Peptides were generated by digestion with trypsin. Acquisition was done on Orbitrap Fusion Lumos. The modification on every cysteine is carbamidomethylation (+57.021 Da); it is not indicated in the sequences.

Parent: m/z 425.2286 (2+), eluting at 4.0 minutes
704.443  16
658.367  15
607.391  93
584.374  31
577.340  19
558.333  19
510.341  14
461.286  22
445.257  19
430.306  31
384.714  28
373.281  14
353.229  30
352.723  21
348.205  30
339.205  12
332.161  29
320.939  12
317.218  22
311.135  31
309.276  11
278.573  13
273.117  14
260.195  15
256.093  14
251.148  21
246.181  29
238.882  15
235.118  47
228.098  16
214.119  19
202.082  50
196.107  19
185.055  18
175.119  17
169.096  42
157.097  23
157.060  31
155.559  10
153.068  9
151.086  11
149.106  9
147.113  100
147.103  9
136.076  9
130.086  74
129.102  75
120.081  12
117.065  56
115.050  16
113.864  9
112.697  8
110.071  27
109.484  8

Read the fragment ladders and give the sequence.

The precursor at m/z 425.2286, charge 2+, has a neutral mass of 848.443 Da.

We read the y series from the C-terminus, starting from water plus a proton (19.018):
y1 147.113: +128.095 = K
y2 246.181: +99.068 = V
y3 317.218: +71.037 = A
y4 430.306: +113.088 = L/I
y5 577.340: +147.034 = M(+15.99)
Between the last y ion and the whole peptide (MH+): 272.11 = a stretch of undetermined residues

b ions read from the N-terminal end; the starting point is a proton (1.007):
b2 202.082: +201.075 = a gap, perhaps N + S
b3 273.117: +71.035 = A

Result: <201.075>AM[Oxidation]LAVK, incomplete where a mass is shown. Read L as L or I.

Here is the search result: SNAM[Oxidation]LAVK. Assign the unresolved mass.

201.075 = SN (calculated 201.075)
Its calculated mass is 848.443 Da, and the precursor gives 848.443.

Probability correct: 0.99
Peak assignments: [(129.10, "y1-18"), (130.09, "y1-17"), (147.11, "y1"), (185.06, "b2-17"), (202.08, "b2"), (246.18, "y2"), (256.09, "b3-17"), (273.12, "b3"), (317.22, "y3"), (332.16, "internal-AM[Oxidation]L"), (430.31, "y4"), (577.34, "y5"), (584.37, "y6-64")]